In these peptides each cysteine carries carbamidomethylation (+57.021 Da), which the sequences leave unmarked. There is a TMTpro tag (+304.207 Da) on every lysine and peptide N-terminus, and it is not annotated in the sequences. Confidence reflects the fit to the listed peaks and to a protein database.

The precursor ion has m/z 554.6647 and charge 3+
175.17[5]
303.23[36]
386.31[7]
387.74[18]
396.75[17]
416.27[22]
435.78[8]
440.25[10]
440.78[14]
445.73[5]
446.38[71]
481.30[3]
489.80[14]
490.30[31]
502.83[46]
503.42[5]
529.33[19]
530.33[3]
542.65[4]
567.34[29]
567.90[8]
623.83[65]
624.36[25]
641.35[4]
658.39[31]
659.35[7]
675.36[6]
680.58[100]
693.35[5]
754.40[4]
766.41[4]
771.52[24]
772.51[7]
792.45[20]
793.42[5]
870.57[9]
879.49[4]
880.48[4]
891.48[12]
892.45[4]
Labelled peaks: y1 at 175.17; y2 at 303.23; y6 2+ at 386.31; b5 2+ at 396.75; y3 at 416.27; y7 2+ at 435.78; b6 2+ at 446.38; b7 2+ at 502.83; y4 at 529.33; y4 13C at 530.33; b8 2+ at 567.34; b9 2+ at 623.83; y5-NH3 at 641.35; y5 at 658.39; y5 13C at 659.35; b4-H2O at 675.36; b10 2+ at 680.58; b4 at 693.35; y6 at 771.52; y6 13C at 772.51; b5 at 792.45; b5 13C at 793.42; y7 at 870.57; b6 at 891.48; b6 13C at 892.45
Best match: TAESVVLEILQR, 99%
PTMs: only the fixed ones
Elemental formula: C67[13C]7H129N17[15N]2O23
Calculated mass: 1660.9684 Da
Share of listed intensity explained: 78%
Backbone bonds with an ion: 8 of 11
Taxon: Streptomyces formicae
Observed mass: 1660.972 Da

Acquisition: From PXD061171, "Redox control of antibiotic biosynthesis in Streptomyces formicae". Sampled organism(s): Streptomyces formicae. The sample: material: whole-cell biomass; medium: SFM agar; time: 5 days growth. The digesting enzyme was trypsin. For these measurements the instrument was Orbitrap Eclipse and fragmentation was done by CID. Low-resolution MS/MS; allow 0.5 m/z on fragment masses.